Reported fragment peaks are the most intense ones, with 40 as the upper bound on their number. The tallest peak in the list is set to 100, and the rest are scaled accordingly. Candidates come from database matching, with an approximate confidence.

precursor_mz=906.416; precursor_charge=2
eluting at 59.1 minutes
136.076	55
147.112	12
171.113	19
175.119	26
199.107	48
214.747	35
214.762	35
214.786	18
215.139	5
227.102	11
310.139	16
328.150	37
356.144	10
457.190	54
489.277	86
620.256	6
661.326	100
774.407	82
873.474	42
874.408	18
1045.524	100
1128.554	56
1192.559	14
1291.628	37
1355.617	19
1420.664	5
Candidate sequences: {"TPEEYM(+15.99)GDVIGDINSR": "90%"}
Modified residues: oxidation on M6 | Chemical formula: C75H118N20O30S | Matched intensity: 89% | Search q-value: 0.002 | Measured neutral mass: 1810.817 Da | Order not shown by the fragments: T1-P2, G7-D8, G11-D12, I13-S15
Peak identities: 136.076 imm(Y) | 171.113 a2 | 175.119 y1 | 199.107 b2 | 227.102 int. PE | 310.139 b3-H2O | 328.150 b3 | 356.144 int. PEE | 457.190 b4 | 489.277 y4 | 620.256 b5 | 661.326 y6 | 774.407 y7 | 873.474 y8 | 874.408 precursor-CH4SO^2 | 1045.524 y10 | 1128.554 y11-CH4SO | 1192.559 y11 | 1291.628 y12-CH4SO | 1355.617 y12 | 1420.664 y13-CH4SO

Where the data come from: Protease for the digest: trypsin. Spectra were acquired on Q Exactive.